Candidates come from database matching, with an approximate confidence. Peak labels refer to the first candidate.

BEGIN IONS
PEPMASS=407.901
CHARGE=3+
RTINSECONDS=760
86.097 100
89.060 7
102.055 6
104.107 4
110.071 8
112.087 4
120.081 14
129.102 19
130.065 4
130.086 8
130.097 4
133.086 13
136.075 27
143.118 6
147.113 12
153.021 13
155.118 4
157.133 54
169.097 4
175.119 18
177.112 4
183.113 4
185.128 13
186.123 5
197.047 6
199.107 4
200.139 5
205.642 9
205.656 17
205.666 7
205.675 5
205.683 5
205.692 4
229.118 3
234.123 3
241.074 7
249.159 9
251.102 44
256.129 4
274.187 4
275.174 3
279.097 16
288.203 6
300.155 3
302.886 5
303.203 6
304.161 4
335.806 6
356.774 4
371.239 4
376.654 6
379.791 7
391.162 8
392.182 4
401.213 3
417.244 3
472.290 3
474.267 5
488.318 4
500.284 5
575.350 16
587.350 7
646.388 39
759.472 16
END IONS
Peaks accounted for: imm. L/I = 86.097, y1-18 = 129.102, y1-17 = 130.086, imm. Y = 136.075, y1 = 147.113, a2 = 157.133, b2 = 185.128, internal LD = 229.118, internal DY-28 = 251.102, internal DY = 279.097, b3 = 300.155, y3 = 303.203, internal LDY = 392.182, internal ASK[Carbamidomethyl]G = 401.213, y4 = 488.318, y5 = 575.350, y6 = 646.388, y7 = 759.472
Rank 1: ALDYIASK[Carbamidomethyl]GVK
Posterior probability: 75%

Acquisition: The origin of the sample is Mus musculus. Conditions of this sample: treatment: IgG control pull-down. Proteins were subjected to digestion with trypsin. Fragmentation: HCD; instrument: Q Exactive.